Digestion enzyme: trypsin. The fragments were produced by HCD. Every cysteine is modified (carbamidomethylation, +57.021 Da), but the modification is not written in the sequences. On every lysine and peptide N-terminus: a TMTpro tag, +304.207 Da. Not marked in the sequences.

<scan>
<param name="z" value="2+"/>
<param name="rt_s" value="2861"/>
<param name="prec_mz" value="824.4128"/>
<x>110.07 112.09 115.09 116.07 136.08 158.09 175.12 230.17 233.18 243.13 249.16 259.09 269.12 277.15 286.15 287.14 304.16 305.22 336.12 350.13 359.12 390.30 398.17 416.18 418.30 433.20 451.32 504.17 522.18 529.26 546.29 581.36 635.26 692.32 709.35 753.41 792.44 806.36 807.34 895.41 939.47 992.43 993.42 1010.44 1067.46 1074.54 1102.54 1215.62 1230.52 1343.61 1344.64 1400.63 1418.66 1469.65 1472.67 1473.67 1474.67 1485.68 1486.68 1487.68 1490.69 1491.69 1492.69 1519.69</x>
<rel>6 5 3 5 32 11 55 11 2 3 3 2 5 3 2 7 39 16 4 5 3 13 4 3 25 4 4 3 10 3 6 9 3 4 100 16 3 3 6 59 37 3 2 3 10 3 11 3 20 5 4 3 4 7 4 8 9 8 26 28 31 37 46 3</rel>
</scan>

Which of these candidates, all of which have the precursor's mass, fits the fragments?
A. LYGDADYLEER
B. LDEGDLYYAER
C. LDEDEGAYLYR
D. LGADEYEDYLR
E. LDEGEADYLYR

Answer: A
Match counts for b and y ions: 15 for A, 4 for B, 3 for C, 3 for D and 3 for E.

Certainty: high
Fragment matches:
709.35: y5
895.41: y7
175.12: y1
304.16: y2
939.47: b6
136.08: imm(Y)
418.30: b1
1230.52: y10
305.22: whole tag
753.41: b4
390.30: a1
1102.54: b7
158.09: y1-NH3
1067.46: y9
581.36: b2
287.14: y2-NH3
546.29: y4
807.34: y6-NH3
350.13: internal-ADY
112.09: imm(R-NH3)
692.32: y5-NH3
433.20: y3
336.12: internal-YGD
249.16: internal-YL-CO
529.26: y4-NH3
1074.54: a7
806.36: y6-H2O
1215.62: b8
243.13: internal-LE
992.43: y8-H2O
359.12: internal-GDAD
1010.44: y8
416.18: y3-NH3
277.15: internal-YL
259.09: internal-EE
993.42: y8-NH3
286.15: y2-H2O